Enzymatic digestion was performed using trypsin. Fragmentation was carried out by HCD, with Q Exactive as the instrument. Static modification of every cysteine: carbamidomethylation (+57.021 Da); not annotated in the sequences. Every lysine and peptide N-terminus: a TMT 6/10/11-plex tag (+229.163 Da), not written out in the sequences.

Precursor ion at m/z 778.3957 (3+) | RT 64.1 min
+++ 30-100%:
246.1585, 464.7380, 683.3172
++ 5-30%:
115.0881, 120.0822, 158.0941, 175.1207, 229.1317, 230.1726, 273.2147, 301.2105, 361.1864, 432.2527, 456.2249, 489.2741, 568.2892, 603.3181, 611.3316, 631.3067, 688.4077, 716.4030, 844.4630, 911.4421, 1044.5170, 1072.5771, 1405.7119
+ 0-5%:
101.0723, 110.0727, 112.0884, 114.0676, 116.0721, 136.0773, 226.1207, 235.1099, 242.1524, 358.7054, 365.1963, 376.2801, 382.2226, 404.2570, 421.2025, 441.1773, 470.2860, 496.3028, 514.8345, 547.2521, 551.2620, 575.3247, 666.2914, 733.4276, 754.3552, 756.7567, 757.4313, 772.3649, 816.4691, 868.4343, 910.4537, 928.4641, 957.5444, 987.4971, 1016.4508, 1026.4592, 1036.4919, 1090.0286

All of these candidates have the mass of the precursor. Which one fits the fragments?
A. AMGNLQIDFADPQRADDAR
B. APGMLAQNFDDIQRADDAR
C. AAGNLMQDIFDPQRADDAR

AMGNLQIDFADPQRADDAR, listed as A. b and y ions that find a matching peak: 17 for A, 6 for B and 9 for C.

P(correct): 0.99
Labelled peaks:
y1: 175.1207
y2: 246.1585
y3: 361.1864
y5: 547.2521
y8: 928.4641
y8++: 464.7380
y11++: 631.3067
b1: 301.2105
b2: 432.2527
b3: 489.2741
b4: 603.3181
b5: 716.4030
b6: 844.4630
b7: 957.5444
b8: 1072.5771
b11: 1405.7119
b17++: 1044.5170
y1-NH3: 158.0941
y2-NH3: 229.1317
y8-H2O: 910.4537
y8-NH3: 911.4421
y8-NH3++: 456.2249
a1: 273.2147
a2: 404.2570
a4: 575.3247
a5: 688.4077
a6: 816.4691
PQ internal: 226.1207
LQ internal: 242.1524
PQR internal: 382.2226
PQRAD internal: 568.2892
PQRADD internal: 683.3172
immonium Q: 101.0723
immonium R-NH3: 112.0884
immonium F: 120.0822
tag ion: 230.1726